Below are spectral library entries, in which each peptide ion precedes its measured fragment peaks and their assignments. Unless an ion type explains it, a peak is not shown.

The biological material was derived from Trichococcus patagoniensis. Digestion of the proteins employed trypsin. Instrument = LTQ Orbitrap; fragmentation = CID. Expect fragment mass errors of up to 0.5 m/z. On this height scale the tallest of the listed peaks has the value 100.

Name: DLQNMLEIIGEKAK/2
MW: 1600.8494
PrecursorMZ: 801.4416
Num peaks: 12
514.1 20 y5-18
532.1 71 y5
584.1 11 b5-18
602.0 42 b5
645.2 45 y6
715.1 23 b6
743.7 61 y13^2
869.3 13 y8-18
887.3 50 y8
1000.4 100 y9
1001.4 18 y9 13C
1245.6 33 y11
ID confidence: confident, 99%

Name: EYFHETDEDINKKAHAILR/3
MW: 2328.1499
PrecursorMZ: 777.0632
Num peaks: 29
404.8 15 y7^2
559.0 4 b4-18
577.1 5 b4
582.5 100 y10^2
609.4 14 y5
630.8 56 y16^3
639.9 19 y11^2
679.7 36 y17^3
680.3 64 y6
681.4 7 y6 13C
688.1 19 b5-18 or b11-18^2
695.4 13 y12-18^2
704.6 75 y12^2
762.0 11 y13^2
808.2 15 y7
812.6 79 y14^2
852.0 13 b14-18^2
860.9 8 b14^2
877.1 83 y15^2
945.7 49 y16^2
1019.3 18 y17^2
1050.7 6 y9
1078.1 10 b18^2
1148.1 23 b9-18
1149.3 18 b9-18 13C
1166.2 14 b9
1167.1 8 b9 13C
1503.5 5 b12-18
1521.6 5 b12
ID confidence: confident, 99%

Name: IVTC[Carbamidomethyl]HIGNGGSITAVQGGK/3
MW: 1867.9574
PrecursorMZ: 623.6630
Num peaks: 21
488.2 13 y5
505.1 4 b10^2
539.7 13 b11-18^2
548.6 12 b11^2
559.2 23 y6
596.2 38 b12-18^2
605.2 34 b12^2
646.9 13 b13-18^2
655.6 20 b13^2
660.3 57 y7
661.3 6 y7 13C
682.2 12 b14-18^2
691.2 17 b14^2
740.7 10 b15^2
773.3 13 y8
804.8 14 b16^2
820.4 20 y17-17^2 or y17-18^2
829.0 100 y17^2
878.6 9 y18^2
917.4 4 y10
1096.2 11 b11
ID confidence: confident, 99%

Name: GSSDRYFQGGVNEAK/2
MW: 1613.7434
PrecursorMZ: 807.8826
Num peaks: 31
444.1 8 y4-17
461.1 18 y4
503.1 11 b5
560.2 8 y5
617.3 6 y6
634.9 66 y11^2 or b12^2
638.2 5 a6
649.1 5 b6-17
657.3 5 y7-17
666.1 10 b6
674.3 22 y7
675.3 7 y7 13C
734.7 5 b14^2
785.3 41 y8-17 or a7
799.3 100 p-18^2
813.3 17 b7
814.1 5 b7 13C
941.3 65 b8
942.4 16 b8 13C
998.4 20 b9
1055.5 21 b10
1112.5 14 y10
1154.5 66 b11
1155.4 18 b11 13C
1268.5 20 y11 or b12
1397.6 77 b13
1398.6 24 b13 13C
1440.6 7 a14
1451.6 6 b14-17
1468.6 52 b14
1469.6 29 b14 13C
ID confidence: confident, 99%